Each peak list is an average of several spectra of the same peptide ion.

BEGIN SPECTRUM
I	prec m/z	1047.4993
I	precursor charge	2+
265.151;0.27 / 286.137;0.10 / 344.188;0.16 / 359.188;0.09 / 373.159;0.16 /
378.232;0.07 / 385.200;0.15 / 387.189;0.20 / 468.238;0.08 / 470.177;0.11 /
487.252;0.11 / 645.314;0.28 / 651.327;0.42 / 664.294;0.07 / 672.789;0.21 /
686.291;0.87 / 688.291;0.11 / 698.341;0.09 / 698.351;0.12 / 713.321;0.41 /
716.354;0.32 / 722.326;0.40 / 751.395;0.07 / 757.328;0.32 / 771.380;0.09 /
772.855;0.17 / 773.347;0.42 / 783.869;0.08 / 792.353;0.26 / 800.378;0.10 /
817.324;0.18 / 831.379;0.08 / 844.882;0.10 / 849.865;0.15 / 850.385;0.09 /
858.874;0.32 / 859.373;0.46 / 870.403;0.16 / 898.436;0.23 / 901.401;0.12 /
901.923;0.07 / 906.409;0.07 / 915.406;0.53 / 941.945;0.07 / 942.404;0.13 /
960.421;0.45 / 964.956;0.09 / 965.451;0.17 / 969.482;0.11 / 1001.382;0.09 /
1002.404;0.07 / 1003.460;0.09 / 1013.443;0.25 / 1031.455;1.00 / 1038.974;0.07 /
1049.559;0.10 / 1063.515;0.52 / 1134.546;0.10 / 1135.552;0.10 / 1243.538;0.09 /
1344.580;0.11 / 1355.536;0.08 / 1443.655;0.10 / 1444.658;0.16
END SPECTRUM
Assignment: ITFPGEADEAPDTVTGDIVF (near certain, 99%)
Mods: none | Calculated mass: 2092.9841 Da | Explained intensity: 43% | Backbone bonds with an ion: 10 of 19
Fragment ions: 265.151 -> y2; 378.232 -> y3; 651.327 -> y6; 1063.515 -> y10; 1134.546 -> y11; 645.314 -> b6; 716.354 -> b7; 831.379 -> b8; 960.421 -> b9; 1031.455 -> b10; 1243.538 -> b12; 1344.580 -> b13; 1443.655 -> b14; 344.188 -> b3-H2O; 698.351 -> b7-H2O; 942.404 -> b9-H2O; 1013.443 -> b10-H2O; 1003.460 -> a10; 1038.974 -> precursor-NH3++; 286.137 -> int(GDI); 359.188 -> int(TVTG); 385.200 -> int(GDIV); 387.189 -> int(TGDI); 470.177 -> int(PGEAD); 1135.552 -> y11 isotope; 1444.658 -> b14 isotope

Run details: Species sampled: Zea mays. Fragmentation by CID.